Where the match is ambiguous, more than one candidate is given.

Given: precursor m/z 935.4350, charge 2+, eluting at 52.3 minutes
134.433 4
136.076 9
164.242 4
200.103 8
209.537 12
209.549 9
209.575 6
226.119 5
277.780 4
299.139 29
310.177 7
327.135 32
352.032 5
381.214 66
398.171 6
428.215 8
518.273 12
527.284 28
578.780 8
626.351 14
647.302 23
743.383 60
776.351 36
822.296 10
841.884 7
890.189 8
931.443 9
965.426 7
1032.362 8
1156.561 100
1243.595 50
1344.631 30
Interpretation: YYAQTSPQGMPQHPPAP
ID confidence: near certain
Elemental formula: C84H120N22O25S
Explained intensity: 68%
Source protein: Far upstream element-binding protein 1 (FUBP1, Q96AE4)
Peak annotations: 1156.561 y11, 381.214 y4, 743.383 y7, 1243.595 y12, 327.135 b2, 1344.631 y13, 299.139 a2, 518.273 y5, 931.443 y9, 136.076 Imm-Y, 578.780 y11++, 200.103 int. AQ, 398.171 b3, 226.119 int. PQ

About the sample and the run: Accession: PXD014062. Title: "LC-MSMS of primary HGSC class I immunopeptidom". Organism(s): Homo sapiens. Sample conditions: material: ovarian tumor tissue; clinical group: high-grade serous ovarian carcinoma; extract: MHC class I immunoprecipitated peptides (W6/32). Enzyme field: none; sample not digested. Acquisition instrument: Q Exactive HF.